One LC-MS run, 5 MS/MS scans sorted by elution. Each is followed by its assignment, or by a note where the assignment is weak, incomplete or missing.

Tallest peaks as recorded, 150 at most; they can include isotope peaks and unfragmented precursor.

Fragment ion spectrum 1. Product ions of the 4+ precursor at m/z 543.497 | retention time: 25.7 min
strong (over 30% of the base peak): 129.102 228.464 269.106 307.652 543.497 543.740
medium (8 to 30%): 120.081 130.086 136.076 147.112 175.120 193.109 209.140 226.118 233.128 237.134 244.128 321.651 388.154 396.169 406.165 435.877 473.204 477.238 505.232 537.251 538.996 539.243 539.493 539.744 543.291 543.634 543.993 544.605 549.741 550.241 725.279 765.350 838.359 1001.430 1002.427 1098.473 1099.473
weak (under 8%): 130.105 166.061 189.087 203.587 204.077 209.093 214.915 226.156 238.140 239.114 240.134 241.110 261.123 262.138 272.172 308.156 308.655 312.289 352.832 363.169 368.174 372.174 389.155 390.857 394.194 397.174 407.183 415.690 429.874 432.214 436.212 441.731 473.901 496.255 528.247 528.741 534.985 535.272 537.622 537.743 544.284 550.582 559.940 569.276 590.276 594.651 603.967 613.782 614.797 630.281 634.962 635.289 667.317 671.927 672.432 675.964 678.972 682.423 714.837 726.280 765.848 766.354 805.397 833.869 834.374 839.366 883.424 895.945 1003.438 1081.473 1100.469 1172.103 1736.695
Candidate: HMHVHTSDKPYLCKM(ox)CD(-h2o)K (85%); alternatively something unlisted (15%)
Peak annotations: 129.10 y(1)-H2O, 130.09 y(1)-NH3, 130.11 y(1)-H2O isotope, 136.08 Y immonium, 147.11 y(1), 189.09 int. TS, 203.59 b(3) 2+, 209.14 int. HV-CO, 226.12 y(2)-H2O, 226.16 int. KP, 233.13 int. PY-CO, 237.13 int. HV, 238.14 int. HV isotope, 239.11 int. HT, 241.11 a(2), 244.13 y(2), 261.12 int. PY, 269.11 b(2), 321.65 b(5) 2+, 363.17 b(6)-H2O 2+, 368.17 int. MHV, 372.17 b(6) 2+, 388.15 b(3)-H2O, 389.16 b(3)-H2O isotope, 390.86 b(10) 3+, 406.17 b(3), 415.69 b(7) 2+, 473.20 b(8) 2+, 477.24 a(4), 505.23 b(4), 528.25 b(9)-H2O 2+, 528.74 b(9)-NH3 2+, 537.25 b(9) 2+, 539.00 parent-H2O 4+, 539.24 parent-NH3 4+, 539.49 parent-NH3 4+ isotope, 539.74 parent-NH3 4+ 2nd isotope, 543.50 parent 4+, 549.74 y(9) 2+, 559.94 b(14) 3+, 613.78 y(10) 2+, 634.96 y(16) 3+, 667.32 b(11) 2+, 714.84 b(12)-H2O 2+, 725.28 y(6), 726.28 y(6) isotope, 765.35 y(13) 2+, 765.85 y(13) 2+ isotope, 766.35 y(13) 2+ 2nd isotope, 833.87 y(14) 2+, 834.37 y(14) 2+ isotope, 838.36 y(7), 839.37 y(7) isotope, 883.42 y(15) 2+, 1001.43 y(8), 1002.43 y(8) isotope, 1003.44 y(8) 2nd isotope, 1081.47 y(9)-NH3, 1098.47 y(9), 1099.47 y(9) isotope, 1100.47 y(9) 2nd isotope

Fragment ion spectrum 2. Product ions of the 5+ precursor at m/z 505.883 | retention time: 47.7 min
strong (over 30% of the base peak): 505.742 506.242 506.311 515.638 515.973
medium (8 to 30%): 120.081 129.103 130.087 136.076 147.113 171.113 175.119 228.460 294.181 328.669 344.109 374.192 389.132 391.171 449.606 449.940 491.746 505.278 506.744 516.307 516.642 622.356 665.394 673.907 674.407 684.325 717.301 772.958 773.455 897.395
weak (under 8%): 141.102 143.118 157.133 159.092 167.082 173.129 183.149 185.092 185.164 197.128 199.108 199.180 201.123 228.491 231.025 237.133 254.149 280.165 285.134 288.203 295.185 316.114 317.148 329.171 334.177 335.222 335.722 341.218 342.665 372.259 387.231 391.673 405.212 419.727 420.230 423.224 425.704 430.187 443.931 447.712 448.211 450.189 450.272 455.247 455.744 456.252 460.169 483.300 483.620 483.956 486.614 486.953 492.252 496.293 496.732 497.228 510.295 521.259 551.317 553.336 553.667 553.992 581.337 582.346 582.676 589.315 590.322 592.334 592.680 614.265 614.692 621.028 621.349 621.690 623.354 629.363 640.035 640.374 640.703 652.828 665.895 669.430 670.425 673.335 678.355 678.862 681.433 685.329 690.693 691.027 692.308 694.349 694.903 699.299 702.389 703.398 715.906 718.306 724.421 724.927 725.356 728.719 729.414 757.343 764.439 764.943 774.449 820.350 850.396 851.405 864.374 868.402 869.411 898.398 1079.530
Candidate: VHHFYPSLPTPLLRPSGR(me)PSPR (20%); alternatively VHHFYPSLPTPLLR(me)PSGRPSPR (20%); alternatively something unlisted (60%)
Peak annotations (top candidate): 120.08 F immonium, 136.08 Y immonium, 175.12 y(1), 237.13 b(2), 342.67 b(5) 2+, 374.19 b(3), 425.70 b(7)-H2O 2+, 449.61 y(12) 3+, 449.94 y(12) 3+ isotope, 450.27 y(12) 3+ 2nd isotope, 515.64 y(14) 3+, 515.97 y(14) 3+ isotope, 516.31 y(14) 3+ 2nd isotope, 516.64 y(14) 3+ 3rd isotope, 521.26 b(4), 553.34 y(15) 3+, 553.67 y(15) 3+ isotope, 582.35 y(16) 3+, 582.68 y(16) 3+ isotope, 614.69 y(17) 3+, 665.39 y(6)-H2O, 673.91 y(12) 2+, 674.41 y(12) 2+ isotope, 684.33 b(5), 685.33 b(5) isotope, 715.91 y(13)-NH3 2+, 724.42 y(13) 2+, 724.93 y(13) 2+ isotope, 764.44 y(14)-NH3 2+, 764.94 y(14)-NH3 2+ isotope, 772.96 y(14) 2+, 773.46 y(14) 2+ isotope, 850.40 b(7)-H2O, 851.41 b(7)-H2O isotope, 868.40 b(7)

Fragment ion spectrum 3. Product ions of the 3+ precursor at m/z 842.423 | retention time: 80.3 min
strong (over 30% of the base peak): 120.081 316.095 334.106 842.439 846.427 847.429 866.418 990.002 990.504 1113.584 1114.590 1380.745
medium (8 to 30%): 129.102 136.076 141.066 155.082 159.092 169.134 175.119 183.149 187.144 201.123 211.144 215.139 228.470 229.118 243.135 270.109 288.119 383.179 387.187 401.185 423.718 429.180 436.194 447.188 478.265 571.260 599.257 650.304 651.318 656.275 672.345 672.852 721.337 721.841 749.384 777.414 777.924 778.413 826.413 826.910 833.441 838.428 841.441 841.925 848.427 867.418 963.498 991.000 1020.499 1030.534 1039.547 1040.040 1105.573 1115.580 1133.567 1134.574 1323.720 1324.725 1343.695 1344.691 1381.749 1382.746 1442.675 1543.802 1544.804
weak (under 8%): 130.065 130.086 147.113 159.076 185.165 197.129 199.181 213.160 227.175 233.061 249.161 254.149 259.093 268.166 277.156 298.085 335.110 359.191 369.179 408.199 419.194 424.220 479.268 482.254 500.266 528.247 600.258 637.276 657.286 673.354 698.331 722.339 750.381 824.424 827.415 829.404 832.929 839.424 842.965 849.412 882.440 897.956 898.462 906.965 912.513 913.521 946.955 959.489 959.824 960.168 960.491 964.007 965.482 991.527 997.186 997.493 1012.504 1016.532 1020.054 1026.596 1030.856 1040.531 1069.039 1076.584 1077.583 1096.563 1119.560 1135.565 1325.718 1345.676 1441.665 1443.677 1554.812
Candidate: ECTIVPSNHYGPIPGIPVGTMWR isolated at M+1 (99%)
Peak annotations: 136.08 Y immonium, 141.07 int. GT-H2O, 155.08 int. GP, 159.08 int. GT, 159.09 W immonium, 169.13 int. VP-CO, 175.12 y(1), 183.15 int. PI-CO, 185.17 int. IV-CO, 187.14 int. TI-CO, 197.13 int. VP, 211.14 int. PI, 213.16 int. IV, 215.14 int. TI, 233.06 b(2), 254.15 int. PVG, 268.17 int. GPI, 316.10 b(3)-H2O, 334.11 b(3), 335.11 b(3) isotope, 419.19 a(4), 423.72 y(7) 2+, 424.22 y(7) 2+ isotope, 429.18 b(4)-H2O, 436.19 int. PSNH, 447.19 b(4), 528.25 b(5)-H2O, 599.26 int. PSNHY, 600.26 int. PSNHY isotope, 650.30 y(5), 656.28 int. PSNHYG, 749.38 y(6), 750.38 y(6) isotope, 829.40 y(7)-NH3, 846.43 y(7), 847.43 y(7) isotope, 848.43 y(7) 2nd isotope, 897.96 y(16) 2+, 898.46 y(16) 2+ isotope, 990.00 y(18) 2+, 990.50 y(18) 2+ isotope, 991.00 y(18) 2+ 2nd isotope, 1016.53 y(9), 1030.53 y(19)-H2O 2+, 1039.55 y(19) 2+, 1040.04 y(19) 2+ isotope, 1096.56 y(10)-NH3, 1113.58 y(10), 1114.59 y(10) isotope, 1323.72 y(12), 1324.73 y(12) isotope, 1325.72 y(12) 2nd isotope, 1380.75 y(13), 1381.75 y(13) isotope, 1382.75 y(13) 2nd isotope, 1543.80 y(14), 1544.80 y(14) isotope

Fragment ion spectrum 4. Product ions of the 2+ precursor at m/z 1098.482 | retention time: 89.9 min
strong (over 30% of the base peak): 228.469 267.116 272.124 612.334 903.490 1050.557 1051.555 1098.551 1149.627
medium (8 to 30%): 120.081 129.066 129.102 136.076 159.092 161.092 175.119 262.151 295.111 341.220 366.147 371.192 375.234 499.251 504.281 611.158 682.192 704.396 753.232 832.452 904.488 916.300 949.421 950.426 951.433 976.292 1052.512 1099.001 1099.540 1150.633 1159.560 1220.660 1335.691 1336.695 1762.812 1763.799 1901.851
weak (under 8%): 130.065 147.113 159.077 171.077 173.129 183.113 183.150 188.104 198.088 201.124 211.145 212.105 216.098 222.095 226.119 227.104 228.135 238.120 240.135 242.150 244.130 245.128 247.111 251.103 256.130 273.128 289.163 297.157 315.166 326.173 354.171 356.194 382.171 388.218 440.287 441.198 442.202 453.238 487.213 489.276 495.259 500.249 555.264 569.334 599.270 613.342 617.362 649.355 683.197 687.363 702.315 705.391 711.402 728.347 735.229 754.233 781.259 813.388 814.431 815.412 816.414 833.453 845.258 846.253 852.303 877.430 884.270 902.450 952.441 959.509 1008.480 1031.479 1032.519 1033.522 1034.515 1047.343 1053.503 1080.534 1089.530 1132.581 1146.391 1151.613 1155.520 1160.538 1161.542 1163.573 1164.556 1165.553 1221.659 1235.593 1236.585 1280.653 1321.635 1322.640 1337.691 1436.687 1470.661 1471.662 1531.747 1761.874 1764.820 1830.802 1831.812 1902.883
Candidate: unidentified

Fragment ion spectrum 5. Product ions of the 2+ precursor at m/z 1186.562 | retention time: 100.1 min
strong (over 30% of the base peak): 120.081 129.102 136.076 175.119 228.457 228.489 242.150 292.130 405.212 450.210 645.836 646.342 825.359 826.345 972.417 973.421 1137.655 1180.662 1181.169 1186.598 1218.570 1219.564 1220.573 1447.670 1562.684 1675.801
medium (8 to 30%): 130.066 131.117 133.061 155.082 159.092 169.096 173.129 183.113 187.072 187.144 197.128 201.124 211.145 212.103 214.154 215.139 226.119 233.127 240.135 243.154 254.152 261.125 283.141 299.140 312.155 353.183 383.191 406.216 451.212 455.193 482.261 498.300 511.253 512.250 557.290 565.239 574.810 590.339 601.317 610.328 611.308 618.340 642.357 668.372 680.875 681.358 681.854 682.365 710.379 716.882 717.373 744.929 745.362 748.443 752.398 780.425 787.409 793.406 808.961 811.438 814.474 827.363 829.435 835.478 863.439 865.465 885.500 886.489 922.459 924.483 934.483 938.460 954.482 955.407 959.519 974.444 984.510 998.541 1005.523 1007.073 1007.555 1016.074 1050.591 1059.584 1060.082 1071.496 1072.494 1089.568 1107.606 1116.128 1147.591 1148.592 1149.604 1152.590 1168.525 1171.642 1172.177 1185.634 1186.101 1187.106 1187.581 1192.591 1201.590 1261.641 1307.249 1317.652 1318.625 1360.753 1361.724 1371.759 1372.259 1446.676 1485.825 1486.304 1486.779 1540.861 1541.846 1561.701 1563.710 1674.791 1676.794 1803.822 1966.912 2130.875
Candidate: IQYYQLDEVFVFPYDMGSR isolated at M+2 (95%)
Peak annotations: 120.08 F immonium, 136.08 Y immonium, 175.12 y(1), 214.15 a(2), 242.15 b(2), 243.15 b(2) isotope, 405.21 b(3), 406.22 b(3) isotope, 450.21 y(4), 451.21 y(4) isotope, 455.19 int. QYY, 565.24 y(5), 825.36 y(7), 955.41 y(8)-NH3, 972.42 y(8), 973.42 y(8) isotope, 974.44 y(16)-H2O 2+, 1071.50 y(9), 1072.49 y(9) isotope, 1218.57 y(10), 1219.56 y(10) isotope, 1220.57 y(10) 2nd isotope, 1317.65 y(11), 1446.68 y(12), 1447.67 y(12) isotope, 1561.70 y(13), 1674.79 y(14), 1675.80 y(14) isotope, 1676.79 y(14) 2nd isotope

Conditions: Organism(s): Homo sapiens. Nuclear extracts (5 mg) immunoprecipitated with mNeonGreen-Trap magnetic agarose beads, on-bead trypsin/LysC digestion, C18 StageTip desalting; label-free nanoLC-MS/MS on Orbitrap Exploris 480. Sample conditions: strain: HEK-293T; material: nuclear extract; extract: mNeonGreen-Trap immunoprecipitation. Proteolysis was carried out with trypsin. The mass spectrometer used was Orbitrap Exploris 480, with HCD as the fragmentation method.